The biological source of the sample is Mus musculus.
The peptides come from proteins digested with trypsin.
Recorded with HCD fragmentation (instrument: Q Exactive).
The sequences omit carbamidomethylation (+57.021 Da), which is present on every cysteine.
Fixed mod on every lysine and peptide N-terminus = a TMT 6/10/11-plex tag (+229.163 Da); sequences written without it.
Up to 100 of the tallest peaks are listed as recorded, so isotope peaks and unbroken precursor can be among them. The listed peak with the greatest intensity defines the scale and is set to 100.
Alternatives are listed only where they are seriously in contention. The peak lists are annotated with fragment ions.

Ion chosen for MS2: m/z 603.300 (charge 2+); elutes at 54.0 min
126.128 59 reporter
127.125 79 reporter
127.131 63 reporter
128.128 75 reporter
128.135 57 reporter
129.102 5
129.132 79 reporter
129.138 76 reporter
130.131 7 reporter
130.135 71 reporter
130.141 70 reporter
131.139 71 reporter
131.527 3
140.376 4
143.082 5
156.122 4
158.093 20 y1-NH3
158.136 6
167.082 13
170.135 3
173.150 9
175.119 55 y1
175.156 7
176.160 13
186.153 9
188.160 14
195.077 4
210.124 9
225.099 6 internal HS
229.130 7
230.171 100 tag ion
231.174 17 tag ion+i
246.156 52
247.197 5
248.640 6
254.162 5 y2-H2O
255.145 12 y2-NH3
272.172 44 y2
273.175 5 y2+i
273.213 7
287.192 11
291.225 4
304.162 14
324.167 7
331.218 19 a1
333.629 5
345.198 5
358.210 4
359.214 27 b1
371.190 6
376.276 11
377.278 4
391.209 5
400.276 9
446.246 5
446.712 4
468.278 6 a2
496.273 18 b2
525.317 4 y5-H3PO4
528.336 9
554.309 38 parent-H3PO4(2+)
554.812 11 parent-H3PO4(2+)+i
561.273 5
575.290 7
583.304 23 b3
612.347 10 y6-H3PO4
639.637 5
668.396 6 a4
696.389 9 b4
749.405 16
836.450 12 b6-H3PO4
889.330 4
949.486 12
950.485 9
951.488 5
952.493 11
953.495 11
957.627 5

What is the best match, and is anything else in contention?
EHSLAS[Phospho]PR (0.99)

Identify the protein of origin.
Zinc finger protein 830 (Znf830, Q8R1N0), residues 182 to 189; number of other genes with the same peptide: 1.

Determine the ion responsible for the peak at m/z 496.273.
It is b2 at m/z 496.273: the first 2 residues (EH), charge 1+.

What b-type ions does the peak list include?
b1, b2, b3 and b4.

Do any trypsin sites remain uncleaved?
None.